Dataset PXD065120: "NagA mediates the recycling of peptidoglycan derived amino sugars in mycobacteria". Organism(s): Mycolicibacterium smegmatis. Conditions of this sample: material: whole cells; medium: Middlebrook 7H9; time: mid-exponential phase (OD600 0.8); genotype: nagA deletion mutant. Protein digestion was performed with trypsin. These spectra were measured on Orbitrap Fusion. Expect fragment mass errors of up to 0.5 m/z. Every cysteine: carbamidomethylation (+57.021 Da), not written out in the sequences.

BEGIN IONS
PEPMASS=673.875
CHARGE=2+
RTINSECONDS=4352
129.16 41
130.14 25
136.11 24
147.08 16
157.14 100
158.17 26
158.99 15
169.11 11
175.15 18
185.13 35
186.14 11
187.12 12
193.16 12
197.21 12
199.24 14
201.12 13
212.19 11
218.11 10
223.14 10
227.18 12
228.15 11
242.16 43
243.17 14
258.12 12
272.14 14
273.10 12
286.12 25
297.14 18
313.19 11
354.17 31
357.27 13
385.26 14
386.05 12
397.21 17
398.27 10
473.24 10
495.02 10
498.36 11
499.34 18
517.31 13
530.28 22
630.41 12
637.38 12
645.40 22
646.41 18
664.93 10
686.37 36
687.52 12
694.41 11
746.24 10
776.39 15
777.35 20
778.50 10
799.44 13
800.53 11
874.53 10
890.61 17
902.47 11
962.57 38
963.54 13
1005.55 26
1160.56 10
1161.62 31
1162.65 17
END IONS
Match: ADVVYLGVGQLGR
Chance of being right: 99%
Other possibilities: none in contention
Elemental formula: C60H99N17O18
Theoretical neutral mass: 1345.7354 Da
Matched intensity: 35%
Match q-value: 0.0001
Protein match: Metallo-beta-lactamase superfamily protein (MSMEG_6071, A0R555)
Location: 215-227
Interpreted peaks:
136.11 → immonium Y
157.14 → y1-18
169.11 → b2-18
175.15 → y1
187.12 → b2
258.12 → a3
286.12 → b3
357.27 → a4
385.26 → b4
473.24 → y4
530.28 → y5 or b5-18
664.93 → parent-18^2+
686.37 → y7
687.52 → y7 isotope
799.44 → y8 or b8-18
874.53 → b9
962.57 → y9
963.54 → y9 isotope
1160.56 → y11